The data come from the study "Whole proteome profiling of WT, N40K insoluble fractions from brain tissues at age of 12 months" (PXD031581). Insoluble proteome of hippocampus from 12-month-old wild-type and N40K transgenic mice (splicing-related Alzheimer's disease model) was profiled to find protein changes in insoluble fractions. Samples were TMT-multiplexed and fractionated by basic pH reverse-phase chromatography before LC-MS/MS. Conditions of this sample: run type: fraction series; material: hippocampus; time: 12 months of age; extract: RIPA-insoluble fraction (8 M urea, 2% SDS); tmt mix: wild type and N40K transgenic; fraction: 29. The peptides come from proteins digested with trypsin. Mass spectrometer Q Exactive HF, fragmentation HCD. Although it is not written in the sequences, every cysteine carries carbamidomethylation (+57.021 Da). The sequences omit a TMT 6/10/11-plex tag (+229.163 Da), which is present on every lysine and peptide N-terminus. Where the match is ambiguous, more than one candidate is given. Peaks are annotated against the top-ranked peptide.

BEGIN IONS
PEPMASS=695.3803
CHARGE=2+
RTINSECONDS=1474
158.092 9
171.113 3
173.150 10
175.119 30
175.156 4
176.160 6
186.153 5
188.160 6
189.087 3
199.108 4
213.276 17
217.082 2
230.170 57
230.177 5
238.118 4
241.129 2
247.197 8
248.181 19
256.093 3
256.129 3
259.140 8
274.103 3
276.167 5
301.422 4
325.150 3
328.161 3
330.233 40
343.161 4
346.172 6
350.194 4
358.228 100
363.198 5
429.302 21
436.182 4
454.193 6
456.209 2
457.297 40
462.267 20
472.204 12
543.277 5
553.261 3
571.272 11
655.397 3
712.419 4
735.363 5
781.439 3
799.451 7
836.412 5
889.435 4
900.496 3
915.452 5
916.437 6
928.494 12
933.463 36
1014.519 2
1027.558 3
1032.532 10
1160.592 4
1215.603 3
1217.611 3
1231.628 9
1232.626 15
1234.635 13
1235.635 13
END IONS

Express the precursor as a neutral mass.
1388.746 Da, which is the difference m/z − 1.00728 multiplied by 2.

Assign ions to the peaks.
158.092 -> y1-NH3+; 171.113 -> internal PT-CO; 175.119 -> y1+; 189.087 -> internal ST; 199.108 -> internal PT; 217.082 -> internal SE; 230.170 -> tag ion; 238.118 -> internal PTG-H2O; 256.093 -> internal GSE-H2O; 256.129 -> internal PTG; 259.140 -> y2-NH3+; 274.103 -> internal GSE; 276.167 -> y2+; 330.233 -> a1+; 343.161 -> internal PTGS; 346.172 -> y3-NH3+; 358.228 -> b1+; 363.198 -> y3+; 429.302 -> a2+; 457.297 -> b2+; 462.267 -> y4+; 472.204 -> internal PTGSE; 571.272 -> internal PTGSEV; 655.397 -> b4+; 712.419 -> b5+; 735.363 -> y7+; 781.439 -> b6-H2O+; 799.451 -> b6+; 836.412 -> y8+; 900.496 -> a7+; 915.452 -> y9-H2O+; 916.437 -> y9-NH3+; 928.494 -> b7+; 933.463 -> y9+; 1014.519 -> y10-H2O+; 1027.558 -> b8+; 1032.532 -> y10+

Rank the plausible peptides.
QVPTGSEVSTR (prob. 99%)

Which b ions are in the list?
b1, b2, b4, b5, b6, b7 and b8.